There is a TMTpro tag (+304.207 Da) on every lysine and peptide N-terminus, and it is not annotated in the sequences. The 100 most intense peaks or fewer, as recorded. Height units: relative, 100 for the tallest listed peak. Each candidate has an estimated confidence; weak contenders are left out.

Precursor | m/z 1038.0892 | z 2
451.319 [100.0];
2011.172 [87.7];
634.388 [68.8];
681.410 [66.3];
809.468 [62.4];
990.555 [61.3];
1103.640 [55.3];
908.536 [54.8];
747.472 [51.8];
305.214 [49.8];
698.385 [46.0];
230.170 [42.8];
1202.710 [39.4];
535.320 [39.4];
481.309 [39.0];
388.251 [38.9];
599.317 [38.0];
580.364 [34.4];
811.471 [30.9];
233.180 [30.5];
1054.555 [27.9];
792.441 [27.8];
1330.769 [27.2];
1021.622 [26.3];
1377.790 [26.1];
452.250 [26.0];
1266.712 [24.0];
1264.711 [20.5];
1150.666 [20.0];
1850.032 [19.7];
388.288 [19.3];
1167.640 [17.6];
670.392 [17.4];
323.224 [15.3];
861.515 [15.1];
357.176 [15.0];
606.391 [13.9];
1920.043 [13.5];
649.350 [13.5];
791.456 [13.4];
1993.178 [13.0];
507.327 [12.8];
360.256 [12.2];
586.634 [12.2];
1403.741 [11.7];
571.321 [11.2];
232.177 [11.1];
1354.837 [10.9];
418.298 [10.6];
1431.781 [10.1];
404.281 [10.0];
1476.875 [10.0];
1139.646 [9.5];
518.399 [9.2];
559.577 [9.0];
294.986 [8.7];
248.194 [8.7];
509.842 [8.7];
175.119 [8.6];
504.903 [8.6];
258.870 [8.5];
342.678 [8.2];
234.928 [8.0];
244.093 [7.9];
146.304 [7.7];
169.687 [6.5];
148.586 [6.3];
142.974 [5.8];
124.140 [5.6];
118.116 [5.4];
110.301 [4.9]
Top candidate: M(ox)FVLNELVQTEK
Confidence in the match: near certain, 99%
Modifications: oxidation on M1
Share of listed intensity explained: 66%
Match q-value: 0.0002
Protein match: Kalirin (Kalrn, A2CG49)
Taxon: Mus musculus
Observed mass: 2074.164 Da
Ion assignments:
451.319 → y1
580.364 → y2
681.410 → y3
809.468 → y4
908.536 → y5
1021.622 → y6
1150.666 → y7
1264.711 → y8
1377.790 → y9
452.250 → b1
599.317 → b2
698.385 → b3
811.471 → b4
1054.555 → b6
1167.640 → b7
1266.712 → b8
791.456 → y4-H2O
792.441 → y4-NH3
535.320 → b2-CH4SO
634.388 → b3-CH4SO
747.472 → b4-CH4SO
861.515 → b5-CH4SO
990.555 → b6-CH4SO
1103.640 → b7-CH4SO
1202.710 → b8-CH4SO
1330.769 → b9-CH4SO
571.321 → a2
670.392 → a3
1139.646 → a7
244.093 → NE internal
357.176 → LNE internal
305.214 → tag ion

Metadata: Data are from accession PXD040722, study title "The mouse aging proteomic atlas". Sample origin: Mus musculus. Conditions of this sample: strain: C57BL/6J; genotype: wild type; mixed in run: ages 6, 15, 24 and 30 months. Digestion was done with trypsin. Measured on Orbitrap Fusion Lumos.